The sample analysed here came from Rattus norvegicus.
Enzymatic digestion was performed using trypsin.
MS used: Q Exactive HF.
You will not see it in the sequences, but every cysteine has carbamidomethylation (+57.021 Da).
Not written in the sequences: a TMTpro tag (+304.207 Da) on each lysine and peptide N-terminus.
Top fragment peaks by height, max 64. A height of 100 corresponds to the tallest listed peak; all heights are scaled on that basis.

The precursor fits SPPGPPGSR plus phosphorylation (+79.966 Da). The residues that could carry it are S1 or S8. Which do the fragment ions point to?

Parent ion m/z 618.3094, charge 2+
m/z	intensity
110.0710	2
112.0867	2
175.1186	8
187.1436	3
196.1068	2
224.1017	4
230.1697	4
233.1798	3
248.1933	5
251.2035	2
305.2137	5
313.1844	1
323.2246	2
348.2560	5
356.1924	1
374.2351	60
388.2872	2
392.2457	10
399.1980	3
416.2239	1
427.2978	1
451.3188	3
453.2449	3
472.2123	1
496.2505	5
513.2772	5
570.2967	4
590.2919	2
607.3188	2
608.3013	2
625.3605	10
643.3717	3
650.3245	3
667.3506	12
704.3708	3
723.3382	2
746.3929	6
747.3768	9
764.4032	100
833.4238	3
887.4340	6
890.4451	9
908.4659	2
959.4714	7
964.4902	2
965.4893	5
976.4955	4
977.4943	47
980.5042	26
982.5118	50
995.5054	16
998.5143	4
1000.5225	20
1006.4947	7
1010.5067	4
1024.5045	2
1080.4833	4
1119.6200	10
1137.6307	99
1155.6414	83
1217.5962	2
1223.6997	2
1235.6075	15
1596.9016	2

Looking at y(5) at 513.2772, y(7) at 667.3506 and y(8) at 764.4032, the match is with S1, not with S8. The modification is assigned to S1: S(+79.97)PPGPPGSR.

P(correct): 99%
Annotation: 175.1186: y(1); 416.2239: y(4); 513.2772: y(5); 570.2967: y(6); 667.3506: y(7); 764.4032: y(8); 472.2123: b(1); 723.3382: b(4); 399.1980: y(4)-NH3; 496.2505: y(5)-NH3; 650.3245: y(7)-NH3; 746.3929: y(8)-H2O; 747.3768: y(8)-NH3; 625.3605: b(4)-H3PO4; 1235.6075: parent; 112.0867: R-NH3 immonium; 305.2137: cleaved tag